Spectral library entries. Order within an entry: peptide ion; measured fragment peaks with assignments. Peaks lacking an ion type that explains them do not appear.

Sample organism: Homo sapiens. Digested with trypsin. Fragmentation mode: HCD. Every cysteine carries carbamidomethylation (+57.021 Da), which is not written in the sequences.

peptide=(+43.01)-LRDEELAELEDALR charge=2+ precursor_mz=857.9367
(102.055, 9) (immonium E);(112.087, 9) (immonium R-NH3);(129.102, 29) (a(1));(158.092, 14) (y(1)-NH3)
(175.119, 80) (y(1));(271.177, 14) (y(2)-NH3);(342.212, 7) (y(3)-NH3);(359.241, 100) (y(3))
(474.268, 11) (y(4));(603.311, 7) (y(5));(686.312, 9) (b(5));(716.396, 18) (y(6))
(845.439, 12) (y(7));(916.475, 25) (y(8));(982.451, 10) (b(8)-NH3);(999.476, 15) (b(8))
(1029.559, 25) (y(9));(1158.607, 10) (y(10));(1287.637, 8) (y(11));(1339.612, 8) (b(11)-NH3)
(1402.669, 8) (y(12))
Certainty: very strong

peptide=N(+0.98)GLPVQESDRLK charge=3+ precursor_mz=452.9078
(101.071, 3) (immonium Q);(129.102, 3) (y(1)-H2O);(130.086, 2) (y(1)-NH3);(145.061, 6) (a(2))
(147.112, 5) (y(1));(169.133, 42) (PV-CO internal);(173.055, 12) (b(2));(197.128, 21) (PV internal)
(228.134, 4) (VQ internal);(258.144, 11) (a(3));(286.139, 4) (b(3));(325.187, 9) (PVQ internal)
(357.864, 25) (y(9)^3);(383.189, 3) (b(4));(416.298, 4) (y(3));(429.227, 8) (y(7)-H2O^2)
(429.719, 12) (y(7)-NH3^2);(438.231, 9) (y(7)^2);(487.766, 15) (y(8)^2);(527.287, 4) (y(9)-H2O^2)
(527.781, 8) (y(9)-NH3^2);(531.321, 3) (y(4));(536.292, 100) (y(9)^2);(592.835, 6) (y(10)^2)
(618.356, 13) (y(5));(621.346, 5) (y(11)^2);(729.388, 2) (y(6)-H2O);(747.399, 27) (y(6))
(857.446, 5) (y(7)-H2O);(858.434, 10) (y(7)-NH3);(875.456, 55) (y(7));(974.525, 17) (y(8))
Certainty: very strong